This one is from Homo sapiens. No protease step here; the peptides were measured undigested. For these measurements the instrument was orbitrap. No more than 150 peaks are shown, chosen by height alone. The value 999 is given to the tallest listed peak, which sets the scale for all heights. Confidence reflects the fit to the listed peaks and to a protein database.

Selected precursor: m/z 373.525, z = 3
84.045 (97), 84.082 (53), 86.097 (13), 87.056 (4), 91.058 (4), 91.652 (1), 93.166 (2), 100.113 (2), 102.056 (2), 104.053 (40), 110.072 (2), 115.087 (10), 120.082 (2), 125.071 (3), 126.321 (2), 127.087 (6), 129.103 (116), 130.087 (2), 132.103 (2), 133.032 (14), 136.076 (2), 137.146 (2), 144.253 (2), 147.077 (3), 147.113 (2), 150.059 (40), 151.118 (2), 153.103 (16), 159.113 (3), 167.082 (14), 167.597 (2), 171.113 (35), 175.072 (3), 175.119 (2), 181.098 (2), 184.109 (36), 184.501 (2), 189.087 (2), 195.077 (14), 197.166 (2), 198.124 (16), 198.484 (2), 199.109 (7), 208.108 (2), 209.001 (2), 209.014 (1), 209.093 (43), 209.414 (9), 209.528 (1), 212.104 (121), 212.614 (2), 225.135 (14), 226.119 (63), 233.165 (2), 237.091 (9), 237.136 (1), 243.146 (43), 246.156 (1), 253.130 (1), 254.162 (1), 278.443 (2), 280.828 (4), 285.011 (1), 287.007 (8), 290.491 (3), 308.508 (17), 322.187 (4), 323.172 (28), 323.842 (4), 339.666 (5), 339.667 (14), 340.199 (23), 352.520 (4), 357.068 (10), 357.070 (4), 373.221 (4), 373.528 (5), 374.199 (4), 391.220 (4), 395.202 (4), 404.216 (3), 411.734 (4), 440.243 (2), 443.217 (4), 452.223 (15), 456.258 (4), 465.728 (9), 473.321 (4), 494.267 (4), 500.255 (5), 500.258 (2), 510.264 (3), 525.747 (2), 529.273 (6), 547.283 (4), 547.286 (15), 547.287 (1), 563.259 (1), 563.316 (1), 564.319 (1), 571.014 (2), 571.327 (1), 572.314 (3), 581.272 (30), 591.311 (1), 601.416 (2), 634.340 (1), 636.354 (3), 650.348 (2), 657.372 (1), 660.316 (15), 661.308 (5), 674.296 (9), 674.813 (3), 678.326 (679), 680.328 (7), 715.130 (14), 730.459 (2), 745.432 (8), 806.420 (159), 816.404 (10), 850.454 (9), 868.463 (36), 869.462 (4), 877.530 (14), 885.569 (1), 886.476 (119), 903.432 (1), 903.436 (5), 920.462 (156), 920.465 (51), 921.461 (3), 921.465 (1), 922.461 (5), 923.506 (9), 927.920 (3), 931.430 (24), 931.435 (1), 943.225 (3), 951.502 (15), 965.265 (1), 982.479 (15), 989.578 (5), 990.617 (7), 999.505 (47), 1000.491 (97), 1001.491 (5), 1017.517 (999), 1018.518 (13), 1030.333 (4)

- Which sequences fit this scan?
  TPNKPSRTSM
Confidence: 99%
Other possibilities: nothing close

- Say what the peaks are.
  Imm-K-NH3 = 84.082, Imm-N = 87.056, Imm-M = 104.053, y1 = 150.059, a2 = 171.113, b2-H2O = 181.098, PN-CO internal = 184.109, TS internal = 189.087, b2 = 199.109, PN internal = 212.104, b4-NH3^2+ = 212.614, y2 = 237.091, NK internal = 243.146, y6^2+ = 339.667, PNK internal = 340.199, p^3+ = 373.528, b7^2+ = 391.220, y7-NH3^2+ = 395.202, y8-NH3^2+ = 452.223, y9-H2O^2+ = 500.258, PSRTS internal = 529.273, y5-H2O = 563.259, y5 = 581.272, y6-H2O = 660.316, y6 = 678.326, y7 = 806.420, y8-NH3 = 903.436, y8 = 920.462, y8 13C = 921.461, y8 13C = 921.465, b9-H2O = 951.502, y9-H2O = 999.505, y9-NH3 = 1000.491, y9-NH3 13C = 1001.491, y9 = 1017.517, y9 13C = 1018.518
Looks chimeric with: KIFEKAVKR/3 at m/z 373.57, with y1 = 175.119, y4 = 473.321, y5 = 601.416, y6 = 730.459, y7 = 877.530, y8 = 990.617